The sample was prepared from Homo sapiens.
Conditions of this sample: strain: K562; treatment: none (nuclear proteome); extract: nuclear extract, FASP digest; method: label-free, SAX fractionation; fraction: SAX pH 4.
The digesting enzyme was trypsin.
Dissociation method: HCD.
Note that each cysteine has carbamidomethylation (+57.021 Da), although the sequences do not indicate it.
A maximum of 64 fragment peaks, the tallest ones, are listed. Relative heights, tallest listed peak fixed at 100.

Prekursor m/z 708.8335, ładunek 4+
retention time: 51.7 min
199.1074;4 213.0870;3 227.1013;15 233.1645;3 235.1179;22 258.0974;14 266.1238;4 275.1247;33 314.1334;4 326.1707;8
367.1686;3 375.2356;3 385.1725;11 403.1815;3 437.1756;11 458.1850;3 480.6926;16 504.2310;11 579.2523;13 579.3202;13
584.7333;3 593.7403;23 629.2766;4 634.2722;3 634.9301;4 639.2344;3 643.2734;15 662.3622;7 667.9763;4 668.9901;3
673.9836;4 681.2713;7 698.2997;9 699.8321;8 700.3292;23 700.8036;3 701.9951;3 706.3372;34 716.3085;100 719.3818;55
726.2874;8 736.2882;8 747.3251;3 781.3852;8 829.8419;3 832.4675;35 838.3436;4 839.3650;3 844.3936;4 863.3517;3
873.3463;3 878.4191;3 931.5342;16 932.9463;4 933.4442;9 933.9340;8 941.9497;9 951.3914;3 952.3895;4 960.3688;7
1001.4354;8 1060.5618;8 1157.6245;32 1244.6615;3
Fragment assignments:
375.2356	y3
662.3622	y5
719.3818	y6
832.4675	y7
931.5342	y8
1157.6245	y10
579.3202	y10++
1244.6615	y11
941.9497	y16++
673.9836	y17+++
706.3372	y18+++
275.1247	b2
403.1815	b3
504.2310	b4
716.3085	b6
838.3436	b14++
951.3914	b16++
932.9463	y16-H2O++
933.4442	y16-NH3++
385.1725	b3-H2O
698.2997	b6-H2O
199.1074	internal-TP
213.0870	internal-PD
227.1013	internal-PE
235.1179	internal-PH
266.1238	internal-HQ
314.1334	internal-TPD
326.1707	internal-PEV
367.1686	internal-HQT
437.1756	internal-N[Deamidated]HSP
736.2882	internal-PHQEEN[Deamidated]
Peptide: HHQTPDPHQEEN[Deamidated]HSPEVIGTWSLR, 0.65; or HHQTPDPHQ[Deamidated]EENHSPEVIGTWSLR, 0.35
Too few site-determining ions to place the modification firmly.
Source protein: Hemogen (HEMGN, Q9BXL5)
Precursor neutral mass: 2831.305 Da